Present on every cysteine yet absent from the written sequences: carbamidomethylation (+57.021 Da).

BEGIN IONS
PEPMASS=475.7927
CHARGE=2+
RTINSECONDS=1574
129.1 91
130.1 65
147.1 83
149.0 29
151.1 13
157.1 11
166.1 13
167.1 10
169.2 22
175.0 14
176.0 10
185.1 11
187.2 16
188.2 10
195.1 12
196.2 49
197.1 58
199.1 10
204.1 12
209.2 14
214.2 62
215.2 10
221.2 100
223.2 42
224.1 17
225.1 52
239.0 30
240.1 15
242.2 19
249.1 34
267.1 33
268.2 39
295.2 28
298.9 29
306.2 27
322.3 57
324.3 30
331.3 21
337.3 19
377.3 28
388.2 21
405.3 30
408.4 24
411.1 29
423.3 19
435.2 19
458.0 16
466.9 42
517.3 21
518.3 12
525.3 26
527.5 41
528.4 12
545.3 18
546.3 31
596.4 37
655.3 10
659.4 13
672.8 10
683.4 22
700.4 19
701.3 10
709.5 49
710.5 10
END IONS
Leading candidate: QILAHLQK
Posterior probability: 0.99
PTMs: none; Chemical formula: C43H75N13O11; Calculated monoisotopic mass: 949.5709 Da; Error: -0.1 ppm; Share of listed intensity explained: 32%; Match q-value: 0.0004; Order not shown by the fragments: Q1-I2, L6-Q7
Fragment assignments:
  129.1 y1-H2O
  147.1 y1
  214.2 a2
  225.1 b2-NH3
  709.5 y6
  466.9 p-H2O++
  596.4 y5
  298.9 y5++
  525.3 y4
  388.2 y3
  337.3 b3-H2O
  242.2 b2
  545.3 b5-H2O
  659.4 b6-NH3
  710.5 y6 isotope

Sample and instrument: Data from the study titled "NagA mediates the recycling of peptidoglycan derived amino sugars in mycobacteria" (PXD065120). Organism: Mycolicibacterium smegmatis. Sample details: material: whole cells; medium: Middlebrook 7H9; time: mid-exponential phase (OD600 0.8); genotype: wild type. Digestion protease: trypsin. What were the spectra measured on? Orbitrap Fusion. Fragment masses are of low resolution, good to about 0.5 m/z.